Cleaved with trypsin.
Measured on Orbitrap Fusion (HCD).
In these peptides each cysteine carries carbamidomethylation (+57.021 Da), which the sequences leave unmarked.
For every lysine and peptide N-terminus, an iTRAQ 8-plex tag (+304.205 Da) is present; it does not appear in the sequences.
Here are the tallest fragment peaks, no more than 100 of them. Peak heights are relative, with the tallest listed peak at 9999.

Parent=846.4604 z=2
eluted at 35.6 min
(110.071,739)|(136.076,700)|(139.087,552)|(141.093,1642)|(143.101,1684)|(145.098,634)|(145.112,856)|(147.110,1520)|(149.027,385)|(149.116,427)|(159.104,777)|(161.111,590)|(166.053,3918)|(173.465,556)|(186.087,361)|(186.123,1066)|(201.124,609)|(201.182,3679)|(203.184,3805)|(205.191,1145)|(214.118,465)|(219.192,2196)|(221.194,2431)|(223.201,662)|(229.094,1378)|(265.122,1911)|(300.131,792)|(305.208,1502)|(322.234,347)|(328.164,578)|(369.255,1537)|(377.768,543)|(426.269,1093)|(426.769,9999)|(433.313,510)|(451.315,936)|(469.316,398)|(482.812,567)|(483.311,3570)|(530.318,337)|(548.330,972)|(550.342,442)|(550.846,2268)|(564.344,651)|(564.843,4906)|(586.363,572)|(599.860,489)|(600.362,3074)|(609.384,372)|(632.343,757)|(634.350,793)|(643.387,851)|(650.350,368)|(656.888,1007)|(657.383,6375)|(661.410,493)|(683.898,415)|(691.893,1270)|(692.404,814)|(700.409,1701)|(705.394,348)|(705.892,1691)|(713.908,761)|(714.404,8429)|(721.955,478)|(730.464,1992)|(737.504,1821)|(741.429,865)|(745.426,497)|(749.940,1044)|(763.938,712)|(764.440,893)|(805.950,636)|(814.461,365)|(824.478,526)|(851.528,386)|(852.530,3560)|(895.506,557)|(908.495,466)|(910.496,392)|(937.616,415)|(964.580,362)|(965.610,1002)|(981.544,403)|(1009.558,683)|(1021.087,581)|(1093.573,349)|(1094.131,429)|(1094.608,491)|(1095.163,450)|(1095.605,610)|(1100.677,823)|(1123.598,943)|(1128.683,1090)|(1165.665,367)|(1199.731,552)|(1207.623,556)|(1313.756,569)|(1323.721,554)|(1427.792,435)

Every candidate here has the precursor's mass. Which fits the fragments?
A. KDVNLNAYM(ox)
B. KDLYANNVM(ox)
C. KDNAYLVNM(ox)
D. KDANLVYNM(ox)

B, peptide KDLYANNVM(ox). b and y ions matched to peaks: 4 for A, 14 for B, 6 for C and 4 for D.

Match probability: 99%
Assignments:
b7++: 714.404
b6++: 657.383
b4++: 564.843
y1: 166.053
b2: 852.530
b5++: 600.362
y2: 265.122
b1: 737.504
b7-NH3++: 705.892
intact tag: 305.208
b4: 1128.683
b3: 965.610
b8++ M+1: 764.440
internal ANN: 300.131
b8++: 763.938
Imm-Y: 136.076
y2-CH4SO: 201.124
b6: 1313.756
b5: 1199.731
b7: 1427.792
a3: 937.616
p-CH4SO++: 814.461
b7-H2O++: 705.394